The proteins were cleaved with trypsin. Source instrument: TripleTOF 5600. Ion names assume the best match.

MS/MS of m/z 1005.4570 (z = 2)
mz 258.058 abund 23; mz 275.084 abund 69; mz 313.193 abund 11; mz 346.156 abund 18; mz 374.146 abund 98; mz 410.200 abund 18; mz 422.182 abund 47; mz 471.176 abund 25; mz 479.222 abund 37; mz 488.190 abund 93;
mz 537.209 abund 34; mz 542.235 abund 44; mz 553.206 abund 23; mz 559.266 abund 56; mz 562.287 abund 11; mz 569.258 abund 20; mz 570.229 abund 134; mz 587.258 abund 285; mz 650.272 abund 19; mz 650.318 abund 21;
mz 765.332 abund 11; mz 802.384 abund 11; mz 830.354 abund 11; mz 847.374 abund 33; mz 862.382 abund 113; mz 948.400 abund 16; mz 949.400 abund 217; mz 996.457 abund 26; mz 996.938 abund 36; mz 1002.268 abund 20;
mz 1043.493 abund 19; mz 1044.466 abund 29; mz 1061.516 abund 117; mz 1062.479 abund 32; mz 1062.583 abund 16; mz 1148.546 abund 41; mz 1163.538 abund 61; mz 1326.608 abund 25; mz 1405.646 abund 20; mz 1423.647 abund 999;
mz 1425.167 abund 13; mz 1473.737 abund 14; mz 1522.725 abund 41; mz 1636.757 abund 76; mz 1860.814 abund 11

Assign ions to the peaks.
b2-17: 258.058
b2: 275.084
a3: 346.156
b3: 374.146
y3: 422.182
b4: 488.190
y4: 537.209
a5: 559.266
int PYTIS: 562.287
b5-18: 569.258
b5-17: 570.229
b5: 587.258
y6: 765.332
b7-17: 830.354
b7: 847.374
y7: 862.382
y8: 949.400
prec-18(2+): 996.457
prec-17(2+): 996.938
b9-18: 1043.493
b9-17: 1044.466
b9: 1061.516
y9: 1062.479
b10: 1148.546
y10: 1163.538
y11: 1326.608
y12-18: 1405.646
y12: 1423.647
y13: 1522.725
y14: 1636.757

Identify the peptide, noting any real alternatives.
* C(+57.02)NVNVPYTISPDIDC(+57.02)SR (high, 99%)

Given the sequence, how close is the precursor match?
m/z (calc) = 1005.4564; error = +0.6 ppm.